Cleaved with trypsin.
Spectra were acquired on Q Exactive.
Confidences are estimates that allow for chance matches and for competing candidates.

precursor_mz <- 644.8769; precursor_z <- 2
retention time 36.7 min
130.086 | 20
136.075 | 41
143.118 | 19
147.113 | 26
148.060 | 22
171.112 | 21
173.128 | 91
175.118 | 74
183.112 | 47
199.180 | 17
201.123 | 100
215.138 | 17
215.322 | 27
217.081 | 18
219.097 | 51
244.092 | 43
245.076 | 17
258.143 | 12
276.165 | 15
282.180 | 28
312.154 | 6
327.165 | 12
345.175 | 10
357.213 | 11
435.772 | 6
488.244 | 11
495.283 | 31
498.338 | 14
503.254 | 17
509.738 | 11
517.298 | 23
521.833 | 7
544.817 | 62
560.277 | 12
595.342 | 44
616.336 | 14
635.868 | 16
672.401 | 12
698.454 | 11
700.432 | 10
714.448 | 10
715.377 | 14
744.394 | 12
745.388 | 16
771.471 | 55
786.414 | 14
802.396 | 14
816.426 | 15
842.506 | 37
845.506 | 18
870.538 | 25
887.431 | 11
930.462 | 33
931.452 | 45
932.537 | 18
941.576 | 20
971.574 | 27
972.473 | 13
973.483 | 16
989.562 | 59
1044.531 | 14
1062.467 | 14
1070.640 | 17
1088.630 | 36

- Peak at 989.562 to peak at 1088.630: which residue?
  The gap amounts to 99.068; the matching residue is valine (V) at residue mass 99.068.

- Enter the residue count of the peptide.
  The peptide has 13 residues.

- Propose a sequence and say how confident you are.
  VTVGSSLKKAVAE - very high, 99%

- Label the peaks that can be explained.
  143.118 = int(AV-CO), 148.060 = y1, 171.112 = int(AV), 173.128 = a2, 183.112 = b2-H2O, 201.123 = b2, 219.097 = y2, 258.143 = int(TVG), 282.180 = b3-H2O, 345.175 = int(TVGS), 357.213 = b4, 495.283 = y10^2+, 517.298 = y5, 544.817 = y11^2+, 595.342 = y12^2+, 635.868 = precursor-H2O^2+, 845.506 = y8, 932.537 = y9, 989.562 = y10, 1088.630 = y11